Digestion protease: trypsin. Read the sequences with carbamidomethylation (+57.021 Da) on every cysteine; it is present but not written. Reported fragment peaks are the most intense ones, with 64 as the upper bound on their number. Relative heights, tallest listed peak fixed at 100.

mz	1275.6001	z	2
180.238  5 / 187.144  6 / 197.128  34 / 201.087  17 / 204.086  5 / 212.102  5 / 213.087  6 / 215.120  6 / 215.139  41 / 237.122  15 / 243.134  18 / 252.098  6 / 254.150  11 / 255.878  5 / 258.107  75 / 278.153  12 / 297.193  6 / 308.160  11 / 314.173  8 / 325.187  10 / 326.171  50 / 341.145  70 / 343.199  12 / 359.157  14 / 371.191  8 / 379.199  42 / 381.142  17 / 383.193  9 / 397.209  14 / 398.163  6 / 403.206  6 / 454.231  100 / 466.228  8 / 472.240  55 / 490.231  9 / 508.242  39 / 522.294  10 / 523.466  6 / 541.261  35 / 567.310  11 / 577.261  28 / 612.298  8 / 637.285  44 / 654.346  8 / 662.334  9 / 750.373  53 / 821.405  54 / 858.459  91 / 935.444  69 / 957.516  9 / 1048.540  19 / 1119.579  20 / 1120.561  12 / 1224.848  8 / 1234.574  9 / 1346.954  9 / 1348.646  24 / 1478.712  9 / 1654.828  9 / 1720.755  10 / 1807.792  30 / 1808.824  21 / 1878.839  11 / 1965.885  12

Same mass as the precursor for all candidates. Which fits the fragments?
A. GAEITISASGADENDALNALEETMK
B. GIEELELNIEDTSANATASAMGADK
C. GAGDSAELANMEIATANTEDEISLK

GAEITISASGADENDALNALEETMK, labeled A. Matched b and y ions stand at 18 for A, 0 for B and 0 for C.

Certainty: 99%
Assignments:
- 278.15: y2
- 379.20: y3
- 508.24: y4
- 637.29: y5
- 750.37: y6
- 821.41: y7
- 935.44: y8
- 1048.54: y9
- 1119.58: y10
- 1234.57: y11
- 1348.65: y12
- 1720.76: y16
- 1807.79: y17
- 1878.84: y18
- 1965.89: y19
- 258.11: b3
- 371.19: b4
- 472.24: b5
- 490.23: y4-H2O
- 454.23: b5-H2O
- 567.31: b6-H2O
- 654.35: b7-H2O
- 343.20: a4
- 187.14: int. IT-CO
- 197.13: int. IT-H2O
- 201.09: int. AE
- 215.14: int. IT
- 243.13: int. EI
- 314.17: int. AEI